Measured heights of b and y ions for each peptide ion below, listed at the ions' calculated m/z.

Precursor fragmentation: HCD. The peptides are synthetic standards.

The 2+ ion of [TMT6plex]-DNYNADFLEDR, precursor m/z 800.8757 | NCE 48
	175.119 -- 100.0 (y1)
	290.146 -- 39.0 (y2)
	345.197 -- 54.0 (b1)
	419.188 -- 4.0 (y3)
	459.240 -- 46.0 (b2)
	532.273 -- 4.0 (y4)
	622.303 -- 23.0 (b3)
	679.341 -- 26.0 (y5)
	736.346 -- 26.0 (b4)
	807.383 -- 3.0 (b5)
	922.410 -- 34.0 (b6)

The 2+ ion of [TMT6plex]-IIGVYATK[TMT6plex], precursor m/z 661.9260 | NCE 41
	343.254 -- 100.0 (b1)
	376.276 -- 39.0 (y1)
	456.338 -- 30.0 (b2)
	477.323 -- 37.0 (y2)
	513.360 -- 58.0 (b3)
	548.361 -- 38.0 (y3)
	612.428 -- 39.0 (b4)
	711.424 -- 35.0 (y4)
	775.492 -- 25.0 (b5)
	810.492 -- 7.0 (y5)
	846.529 -- 12.0 (b6)
	867.514 -- 28.0 (y6)
	947.576 -- 3.0 (b7)
	980.598 -- 24.0 (y7)

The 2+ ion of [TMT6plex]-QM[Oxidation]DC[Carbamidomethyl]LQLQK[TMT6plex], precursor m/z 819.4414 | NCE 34
	358.229 -- 84.0 (b1)
	376.276 -- 100.0 (y1)
	504.334 -- 64.0 (y2)
	505.264 -- 8.0 (b2)
	617.418 -- 56.0 (y3)
	620.291 -- 33.0 (b3)
	780.322 -- 10.0 (b4)
	858.561 -- 18.0 (y5)
	893.406 -- 8.0 (b5)
	1018.592 -- 54.0 (y6)
	1021.464 -- 13.0 (b6)
	1133.619 -- 15.0 (y7)
	1262.607 -- 7.0 (b8)
	1280.654 -- 7.0 (y8)

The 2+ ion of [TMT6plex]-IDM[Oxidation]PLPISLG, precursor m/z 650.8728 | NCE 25
	189.123 -- 9.0 (y2)
	276.155 -- 13.0 (y3)
	458.281 -- 3.0 (b2)
	486.292 -- 30.0 (y5)
	605.317 -- 24.0 (b3)
	815.453 -- 100.0 (b5)
	1025.590 -- 19.0 (b7)
	1112.622 -- 9.0 (b8)

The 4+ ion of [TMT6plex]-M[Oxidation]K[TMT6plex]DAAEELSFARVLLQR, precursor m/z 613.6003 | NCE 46
	175.119 -- 100.0 (y1)
	303.178 -- 11.0 (y2)
	416.262 -- 14.0 (y3)
	425.249 -- 6.0 (b3(2+))
	428.280 -- 5.0 (y7(2+))
	460.767 -- 4.0 (b4(2+))
	496.286 -- 6.0 (b5(2+))
	501.814 -- 4.0 (y8(2+))
	529.346 -- 28.0 (y4)
	545.330 -- 6.0 (y9(2+))
	560.807 -- 8.0 (b6(2+))
	601.872 -- 24.0 (y10(2+))
	625.329 -- 11.0 (b7(2+))
	628.414 -- 27.0 (y5)
	666.393 -- 16.0 (y11(2+))
	679.380 -- 5.0 (b14(3+))
	692.399 -- 12.0 (y16(3+))
	730.915 -- 5.0 (y12(2+))
	766.433 -- 13.0 (y13(2+))
	801.952 -- 37.0 (y14(2+))
	859.465 -- 8.0 (y15(2+))

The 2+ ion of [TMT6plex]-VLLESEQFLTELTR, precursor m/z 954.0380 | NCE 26
	175.119 -- 28.0 (y1)
	276.167 -- 9.0 (y2)
	329.239 -- 100.0 (b1)
	389.251 -- 29.0 (y3)
	442.323 -- 65.0 (b2)
	518.293 -- 8.0 (y4)
	555.407 -- 55.0 (b3)
	619.341 -- 19.0 (y5)
	684.449 -- 55.0 (b4)
	732.425 -- 13.0 (y6)
	771.481 -- 15.0 (b5)
	879.493 -- 11.0 (y7)
	900.524 -- 28.0 (b6)
	1007.552 -- 21.0 (y8)
	1136.595 -- 11.0 (y9)
	1223.627 -- 37.0 (y10)
	1352.669 -- 29.0 (y11)
	1389.783 -- 5.0 (b10)
	1465.753 -- 25.0 (y12)
	1518.825 -- 7.0 (b11)
	1578.837 -- 33.0 (y13)

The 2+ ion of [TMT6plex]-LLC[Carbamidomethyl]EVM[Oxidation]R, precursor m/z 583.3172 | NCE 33
	175.119 -- 100.0 (y1)
	322.154 -- 4.0 (y2)
	343.254 -- 67.0 (b1)
	421.223 -- 25.0 (y3)
	456.338 -- 35.0 (b2)
	616.369 -- 20.0 (b3)
	710.296 -- 6.0 (y5)
	745.412 -- 75.0 (b4)
	823.380 -- 13.0 (y6)
	844.480 -- 46.0 (b5)
	991.515 -- 8.0 (b6)

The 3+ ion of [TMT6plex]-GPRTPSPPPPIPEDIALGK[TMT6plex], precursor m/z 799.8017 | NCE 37
	270.676 -- 1.0 (b3(2+))
	287.192 -- 2.0 (b1)
	321.200 -- 2.0 (b4(2+))
	376.276 -- 11.0 (y1)
	413.243 -- 7.0 (b6(2+))
	433.297 -- 42.0 (y2)
	461.769 -- 15.0 (b7(2+))
	510.295 -- 100.0 (b8(2+))
	536.316 -- 4.0 (y8(2+))
	540.346 -- 2.0 (b3)
	546.381 -- 31.0 (y3)
	558.822 -- 67.0 (b9(2+))
	607.348 -- 43.0 (b10(2+))
	617.418 -- 33.0 (y4)
	641.393 -- 2.0 (b4)
	663.890 -- 24.0 (b11(2+))
	689.911 -- 9.0 (y11(2+))
	730.502 -- 15.0 (y5)
	738.446 -- 3.0 (b5)
	776.938 -- 2.0 (b13(2+))
	786.964 -- 3.0 (y13(2+))
	825.478 -- 12.0 (b6)
	834.451 -- 13.0 (b14(2+))
	845.529 -- 10.0 (y6)
	890.993 -- 2.0 (b15(2+))
	922.531 -- 1.0 (b7)
	926.512 -- 2.0 (b16(2+))
	974.572 -- 5.0 (y7)
	1019.584 -- 2.0 (b8)
	1071.625 -- 43.0 (y8)
	1184.709 -- 3.0 (y9)
	1281.762 -- 6.0 (y10)
	1326.773 -- 9.0 (b11)
	1378.814 -- 5.0 (y11)

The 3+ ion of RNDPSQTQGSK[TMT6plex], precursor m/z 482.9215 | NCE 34
	232.158 -- 4.0 (y2(2+))
	242.119 -- 3.0 (b4(2+))
	271.151 -- 3.0 (b2)
	285.635 -- 4.0 (b5(2+))
	376.276 -- 17.0 (y1)
	386.178 -- 41.0 (b3)
	400.188 -- 9.0 (b7(2+))
	463.308 -- 18.0 (y2)
	483.231 -- 14.0 (b4)
	492.728 -- 6.0 (b9(2+))
	520.329 -- 100.0 (y3)
	570.263 -- 22.0 (b5)
	648.388 -- 20.0 (y4)
	698.322 -- 35.0 (b6)
	749.435 -- 9.0 (y5)
	799.369 -- 8.0 (b7)

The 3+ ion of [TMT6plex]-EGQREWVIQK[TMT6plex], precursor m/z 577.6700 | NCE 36
	252.671 -- 5.2 (y2(2+))
	309.213 -- 7.3 (y3(2+))
	350.701 -- 37.5 (b4(2+))
	359.213 -- 22.9 (b1)
	376.276 -- 72.9 (y1)
	415.222 -- 33.3 (b5(2+))
	416.234 -- 8.3 (b2)
	504.334 -- 97.9 (y2)
	508.262 -- 27.1 (b6(2+))
	516.308 -- 4.2 (y6(2+))
	544.293 -- 32.3 (b3)
	557.796 -- 35.4 (b7(2+))
	594.359 -- 4.2 (y7(2+))
	614.338 -- 21.9 (b8(2+))
	617.418 -- 100.0 (y3)
	658.388 -- 10.4 (y8(2+))
	678.367 -- 25.0 (b9(2+))
	686.899 -- 45.8 (y9(2+))
	700.394 -- 2.1 (b4)
	716.487 -- 33.3 (y4)
	829.437 -- 4.2 (b5)
	902.566 -- 18.8 (y5)
	1015.516 -- 5.2 (b6)
	1031.609 -- 10.4 (y6)
	1114.584 -- 9.4 (b7)
	1227.668 -- 7.3 (b8)
	1355.727 -- 4.2 (b9)

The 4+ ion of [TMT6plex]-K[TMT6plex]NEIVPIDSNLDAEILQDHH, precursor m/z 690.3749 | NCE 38
	156.077 -- 15.0 (y1)
	293.136 -- 10.0 (y2)
	408.163 -- 5.0 (y3)
	415.760 -- 25.0 (b3(2+))
	472.302 -- 38.0 (b4(2+))
	521.837 -- 100.0 (b5(2+))
	536.221 -- 5.0 (y4)
	570.363 -- 9.0 (b6(2+))
	587.428 -- 1.0 (b1)
	626.905 -- 16.0 (b7(2+))
	649.305 -- 10.0 (y5)
	684.419 -- 30.0 (b8(2+))
	727.935 -- 10.0 (b9(2+))
	762.389 -- 5.0 (y6)
	784.956 -- 12.0 (b10(2+))
	830.514 -- 2.0 (b3)
	891.432 -- 3.0 (y7)
	899.012 -- 3.0 (b12(2+))
	943.598 -- 6.0 (b4)
	962.469 -- 3.0 (y8)
	1042.666 -- 11.0 (b5)
	1077.496 -- 4.0 (y9)

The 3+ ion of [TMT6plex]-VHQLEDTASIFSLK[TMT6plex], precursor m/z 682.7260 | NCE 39
	297.682 -- 67.7 (b3(2+))
	329.239 -- 12.9 (b1)
	354.224 -- 27.4 (b4(2+))
	376.276 -- 72.6 (y1)
	418.745 -- 46.8 (b5(2+))
	466.298 -- 43.6 (b2)
	476.258 -- 82.3 (b6(2+))
	489.360 -- 46.8 (y2)
	526.782 -- 30.6 (b7(2+))
	562.301 -- 12.9 (b8(2+))
	576.392 -- 85.5 (y3)
	594.356 -- 37.1 (b3)
	605.817 -- 14.5 (b9(2+))
	707.440 -- 22.6 (b4)
	723.460 -- 100.0 (y4)
	923.576 -- 16.1 (y6)
	951.510 -- 14.5 (b6)
	994.613 -- 3.2 (y7)
	1052.557 -- 4.8 (b7)
	1095.661 -- 1.6 (y8)
	1123.594 -- 4.8 (b8)
	1210.627 -- 11.3 (b9)

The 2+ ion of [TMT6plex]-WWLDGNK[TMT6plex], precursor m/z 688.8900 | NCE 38
	376.276 -- 30.0 (y1)
	416.250 -- 93.0 (b1)
	490.319 -- 9.0 (y2)
	547.340 -- 100.0 (y3)
	602.329 -- 31.0 (b2)
	662.367 -- 34.0 (y4)
	715.413 -- 13.0 (b3)
	775.451 -- 26.0 (y5)
	830.440 -- 38.0 (b4)
	887.461 -- 3.0 (b5)
	961.530 -- 30.0 (y6)
	1001.504 -- 4.0 (b6)